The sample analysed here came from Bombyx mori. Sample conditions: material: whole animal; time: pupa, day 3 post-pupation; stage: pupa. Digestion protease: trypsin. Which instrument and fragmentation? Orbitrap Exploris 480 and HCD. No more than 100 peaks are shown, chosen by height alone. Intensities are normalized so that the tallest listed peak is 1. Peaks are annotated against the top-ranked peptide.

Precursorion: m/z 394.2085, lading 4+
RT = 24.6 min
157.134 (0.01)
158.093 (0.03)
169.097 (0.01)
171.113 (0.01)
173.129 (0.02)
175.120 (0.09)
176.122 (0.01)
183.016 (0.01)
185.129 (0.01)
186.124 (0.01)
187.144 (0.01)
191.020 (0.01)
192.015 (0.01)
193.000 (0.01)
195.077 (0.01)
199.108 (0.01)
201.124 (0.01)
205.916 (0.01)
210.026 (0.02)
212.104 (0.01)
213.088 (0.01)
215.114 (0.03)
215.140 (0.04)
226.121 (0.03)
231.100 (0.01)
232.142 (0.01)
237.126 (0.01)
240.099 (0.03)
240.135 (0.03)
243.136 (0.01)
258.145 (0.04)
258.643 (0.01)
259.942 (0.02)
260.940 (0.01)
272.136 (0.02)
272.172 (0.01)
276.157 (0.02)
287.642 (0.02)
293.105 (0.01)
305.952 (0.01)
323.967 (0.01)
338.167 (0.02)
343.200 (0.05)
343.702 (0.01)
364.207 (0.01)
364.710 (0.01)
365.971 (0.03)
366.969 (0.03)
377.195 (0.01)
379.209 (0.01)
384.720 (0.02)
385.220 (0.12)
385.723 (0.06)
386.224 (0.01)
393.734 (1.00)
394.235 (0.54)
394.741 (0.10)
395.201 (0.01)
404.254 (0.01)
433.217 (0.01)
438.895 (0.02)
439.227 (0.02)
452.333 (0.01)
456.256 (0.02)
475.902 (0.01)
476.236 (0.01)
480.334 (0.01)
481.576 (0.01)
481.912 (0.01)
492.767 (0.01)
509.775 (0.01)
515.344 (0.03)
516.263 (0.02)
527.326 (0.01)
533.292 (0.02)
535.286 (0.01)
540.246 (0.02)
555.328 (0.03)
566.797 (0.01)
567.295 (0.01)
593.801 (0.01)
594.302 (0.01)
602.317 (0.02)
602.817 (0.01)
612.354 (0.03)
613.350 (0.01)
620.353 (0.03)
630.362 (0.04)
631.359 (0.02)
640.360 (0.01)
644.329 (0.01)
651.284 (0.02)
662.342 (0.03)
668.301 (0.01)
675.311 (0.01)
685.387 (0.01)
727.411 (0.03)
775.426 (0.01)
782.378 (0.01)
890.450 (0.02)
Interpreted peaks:
m/z 276.157: y2 +EK
m/z 404.254: y3 +K
m/z 533.292: y4 +E
m/z 662.342: y5 +E
m/z 775.426: y6 +L
m/z 890.450: y7 +D
m/z 509.775: y8 2+ +K
m/z 566.797: y9 2+ +N
m/z 602.317: y10 2+ +A
m/z 243.136: b2 +LE
m/z 258.145: y2-H2O
m/z 516.263: y4-NH3
m/z 644.329: y5-H2O
m/z 379.209: y6-H2O 2+
m/z 593.801: y10-NH3 2+
m/z 782.378: b7-NH3
m/z 215.140: a2
m/z 343.200: a3
m/z 567.295: y9 2+ iso1
m/z 594.302: y10-NH3 2+ iso1
m/z 602.817: y10 2+ iso1
Suggested sequence: LEQANKDLEEKEK (confident)
Theoretical neutral mass: 1572.7995 Da | Precursor mass error: +3.4 ppm | Matched intensity: 11% | Bonds covered: 10 of 12 | Order not shown by the fragments: L1-E2, E12-K13